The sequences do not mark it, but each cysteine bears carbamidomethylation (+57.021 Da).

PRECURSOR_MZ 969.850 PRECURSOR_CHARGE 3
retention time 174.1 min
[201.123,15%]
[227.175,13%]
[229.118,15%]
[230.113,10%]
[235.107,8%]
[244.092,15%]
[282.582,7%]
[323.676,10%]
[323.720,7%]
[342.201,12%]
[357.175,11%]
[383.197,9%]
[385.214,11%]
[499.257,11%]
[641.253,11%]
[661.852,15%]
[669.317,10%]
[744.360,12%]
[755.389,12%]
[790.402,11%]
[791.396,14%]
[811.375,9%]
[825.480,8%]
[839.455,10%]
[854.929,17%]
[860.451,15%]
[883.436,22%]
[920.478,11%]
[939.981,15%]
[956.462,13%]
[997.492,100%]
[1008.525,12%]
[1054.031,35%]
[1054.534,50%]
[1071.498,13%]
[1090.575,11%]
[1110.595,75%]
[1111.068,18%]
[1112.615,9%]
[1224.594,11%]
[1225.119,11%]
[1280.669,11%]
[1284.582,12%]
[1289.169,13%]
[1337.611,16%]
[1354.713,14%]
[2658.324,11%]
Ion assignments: 201.12 y2-H2O | 227.18 int LL | 229.12 int ID | 244.09 int DQ | 342.20 int IDL | 357.18 int LDQ | 385.21 b3 | 499.26 b8++ | 661.85 b11++ | 790.40 b13++ | 854.93 b14++ | 860.45 b7 | 883.44 b15++ | 939.98 b16++ | 997.49 b17++ | 1054.03 b18++ | 1054.53 b18++ 13C | 1110.60 b9
Proposed sequence: LRDTFNIHLPDWAEGIDLLLDQILS (confidence 0.90)
Elemental formula: C133H207N33O40 | Matched intensity: 58% | Cleavages seen: 11 of 24 | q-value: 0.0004 | Protein match: dTDP-4-dehydrorhamnose reductase (rfbD, Q1LJR9) | Residues: 282-306 | Organism: Cupriavidus metallidurans

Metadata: Source species: Cupriavidus metallidurans CH34. Sample details: medium: Tris-buffered mineral salt medium with sodium gluconate. enzyme=trypsin. MS instrument: Orbitrap Exploris 480 | fragmentation: HCD.